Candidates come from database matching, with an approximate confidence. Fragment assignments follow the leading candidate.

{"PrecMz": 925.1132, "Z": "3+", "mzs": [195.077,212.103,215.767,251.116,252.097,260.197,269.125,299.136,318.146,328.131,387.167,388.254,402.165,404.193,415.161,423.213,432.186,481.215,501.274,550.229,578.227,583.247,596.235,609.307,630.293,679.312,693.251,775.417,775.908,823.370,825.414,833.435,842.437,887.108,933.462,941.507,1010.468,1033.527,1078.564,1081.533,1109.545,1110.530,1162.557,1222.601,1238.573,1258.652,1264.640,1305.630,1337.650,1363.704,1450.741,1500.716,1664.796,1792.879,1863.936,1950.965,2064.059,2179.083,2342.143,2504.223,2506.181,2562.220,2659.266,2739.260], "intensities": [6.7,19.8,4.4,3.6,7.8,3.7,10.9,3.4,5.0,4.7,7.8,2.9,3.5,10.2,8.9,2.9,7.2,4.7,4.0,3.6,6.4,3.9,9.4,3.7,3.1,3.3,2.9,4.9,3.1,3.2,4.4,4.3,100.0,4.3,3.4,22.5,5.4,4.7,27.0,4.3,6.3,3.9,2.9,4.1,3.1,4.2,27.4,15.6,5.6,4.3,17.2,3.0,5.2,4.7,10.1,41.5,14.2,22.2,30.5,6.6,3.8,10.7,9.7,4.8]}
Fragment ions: 260.197 [y2 +LK], 388.254 [y3 +Q], 842.437 [y7], 941.507 [y8 +V], 1078.564 [y9 +H], 1264.640 [y10 +W], 1363.704 [y11 +V], 1450.741 [y12 +S], 775.417 [y13^2 +V], 1792.879 [y15 +QD], 1863.936 [y16 +A], 1950.965 [y17 +S], 2064.059 [y18 +I], 2179.083 [y19 +D], 2342.143 [y20 +Y], 2562.220 [y22 +GY], 2659.266 [y23 +P], 212.103 [b2 +NP], 269.125 [b3 +G], 432.186 [b4 +Y], 823.370 [b7 +YDI], 825.414 [y7-NH3], 1081.533 [y19-NH3^2], 1162.557 [y20-H2O^2], 195.077 [b2-NH3], 251.116 [b3-H2O], 252.097 [b3-NH3], 415.161 [b4-NH3], 578.227 [b5-NH3], 693.251 [b6-NH3], 404.193 [a4], 318.146 [internal PGY], 402.165 [internal SAQD], 423.213 [internal VWH], 583.247 [internal PNNEQ], 596.235 [internal PGYYD]
Sequences that fit:
* NPGYYDISAQDVSVWHVPNNEQLK - 99%
Chemical formula: C124H181N33O40 | Explained intensity: 78% | Bonds covered: 18 of 23 | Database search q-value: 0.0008 | Protein match: Intelectin 3 (itln3, C1IHU9) | Location: 147-170 | Residues the ladder does not order: Q10-D11, P18-E21, L23-K24

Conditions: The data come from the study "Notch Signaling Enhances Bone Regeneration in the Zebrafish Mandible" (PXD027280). The biological source of the sample is Danio rerio. Experimental condition: material: regenerating mandible tissue. The sample was digested using trypsin. Instrument of acquisition: Q Exactive HF. Processing: isotope clusters collapsed and converted to charge 1; other peaks left as measured.